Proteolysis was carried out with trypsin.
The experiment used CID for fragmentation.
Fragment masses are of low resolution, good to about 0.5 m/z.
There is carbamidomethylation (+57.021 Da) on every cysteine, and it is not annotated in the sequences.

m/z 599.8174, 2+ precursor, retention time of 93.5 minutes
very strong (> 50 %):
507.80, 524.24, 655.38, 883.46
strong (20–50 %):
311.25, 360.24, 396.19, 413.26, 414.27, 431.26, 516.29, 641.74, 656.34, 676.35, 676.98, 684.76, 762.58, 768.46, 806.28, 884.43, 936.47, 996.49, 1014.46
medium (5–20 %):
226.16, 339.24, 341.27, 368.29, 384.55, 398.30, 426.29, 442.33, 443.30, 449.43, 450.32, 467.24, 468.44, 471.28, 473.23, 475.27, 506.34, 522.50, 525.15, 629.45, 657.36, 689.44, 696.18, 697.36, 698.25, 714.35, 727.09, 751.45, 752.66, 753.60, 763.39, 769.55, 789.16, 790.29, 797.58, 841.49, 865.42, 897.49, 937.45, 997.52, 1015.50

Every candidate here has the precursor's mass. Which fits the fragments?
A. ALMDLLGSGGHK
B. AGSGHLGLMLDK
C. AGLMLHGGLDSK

ALMDLLGSGGHK, listed as A. The b and y ions that match come to 12 for A, 4 for B and 1 for C.

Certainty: 0.99
Ion assignments:
341.27,y(3)
398.30,y(4)
413.26,b(4)-H2O
431.26,b(4)
442.33,y(9) 2+
467.24,y(5)-H2O
507.80,y(10) 2+
516.29,a(5)
655.38,y(7)
656.34,y(7) M+1
714.35,b(7)
751.45,y(8)-NH3
768.46,y(8)
769.55,y(8) M+1
883.46,y(9)
884.43,y(9) M+1
897.49,b(10)-H2O
996.49,y(10)-H2O
1014.46,y(10)
1015.50,y(10) M+1